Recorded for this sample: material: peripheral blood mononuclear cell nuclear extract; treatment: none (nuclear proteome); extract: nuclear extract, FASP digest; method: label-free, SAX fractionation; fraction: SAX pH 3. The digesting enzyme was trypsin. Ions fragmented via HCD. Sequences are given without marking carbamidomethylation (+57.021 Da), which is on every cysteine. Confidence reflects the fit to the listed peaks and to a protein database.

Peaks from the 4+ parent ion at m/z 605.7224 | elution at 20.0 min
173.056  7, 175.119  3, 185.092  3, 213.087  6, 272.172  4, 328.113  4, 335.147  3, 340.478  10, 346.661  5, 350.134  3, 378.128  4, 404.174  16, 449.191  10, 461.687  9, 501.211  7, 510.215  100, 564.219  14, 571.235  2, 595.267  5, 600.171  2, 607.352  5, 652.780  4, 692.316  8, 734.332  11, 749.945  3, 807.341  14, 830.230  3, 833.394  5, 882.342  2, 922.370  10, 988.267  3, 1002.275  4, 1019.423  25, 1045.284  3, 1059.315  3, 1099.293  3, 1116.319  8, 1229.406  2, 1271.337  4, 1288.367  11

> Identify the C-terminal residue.
That is arginine (R).

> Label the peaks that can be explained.
175.119 y1 +R, 335.147 y2 +C, 449.191 y3 +N, 564.219 y4 +D, 692.316 y5 +K, 346.661 y5(2+), 807.341 y6 +D, 404.174 y6(2+), 922.370 y7 +D, 461.687 y7(2+), 1019.423 y8 +P, 510.215 y8(2+), 340.478 y8(3+), 595.267 y10(2+) +GI, 652.780 y11(2+) +D, 749.945 y19(3+), 173.056 b2 +GD, 1116.319 b10, 1288.367 b12 +DG, 501.211 y8-H2O(2+), 1099.293 b10-NH3, 1271.337 b12-NH3, 185.092 internal PD-CO, 213.087 internal PD, 328.113 internal PDD, 571.235 internal PDDKD

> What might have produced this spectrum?
GDACDHDDDN[Deamidated]DGIPDDKDNCR [99%]